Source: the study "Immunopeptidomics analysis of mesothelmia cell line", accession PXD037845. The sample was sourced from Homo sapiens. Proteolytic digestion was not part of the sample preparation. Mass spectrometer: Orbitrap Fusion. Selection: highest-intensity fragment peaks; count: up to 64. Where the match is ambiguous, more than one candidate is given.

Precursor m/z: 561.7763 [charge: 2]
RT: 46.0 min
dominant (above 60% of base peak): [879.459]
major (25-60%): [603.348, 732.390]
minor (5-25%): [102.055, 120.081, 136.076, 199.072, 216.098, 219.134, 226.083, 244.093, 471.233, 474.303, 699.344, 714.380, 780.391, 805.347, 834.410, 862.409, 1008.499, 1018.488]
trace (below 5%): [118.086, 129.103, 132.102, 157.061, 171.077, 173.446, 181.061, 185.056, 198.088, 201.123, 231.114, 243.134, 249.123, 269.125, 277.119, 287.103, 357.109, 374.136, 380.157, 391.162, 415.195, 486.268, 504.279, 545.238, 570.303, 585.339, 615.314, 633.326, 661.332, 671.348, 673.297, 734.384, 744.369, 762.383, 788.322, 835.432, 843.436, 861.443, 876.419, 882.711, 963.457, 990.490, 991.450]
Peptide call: NEFEERVTV
Certainty: 0.99
Lower-ranked matches: none close
Modifications: none
Formula: C48H75N13O18
Calculated mass: 1121.5353 Da
Precursor mass error: +2.4 ppm
Bonds covered: 8 of 8
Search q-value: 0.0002
Measured neutral mass: 1121.538 Da
Order not fixed by the main ion series: none
Fragment matches: 118.09 y1, 219.13 y2, 474.30 y4, 603.35 y5, 732.39 y6, 879.46 y7, 1008.50 y8, 244.09 b2, 391.16 b3, 805.35 b6, 201.12 y2-H2O, 585.34 y5-H2O, 714.38 y6-H2O, 861.44 y7-H2O, 990.49 y8-H2O, 226.08 b2-H2O, 374.14 b3-NH3, 788.32 b6-NH3, 216.10 a2, 249.12 int EF-CO, 277.12 int EF, 415.20 int EER, 486.27 int ERVT, 102.06 imm E, 120.08 imm F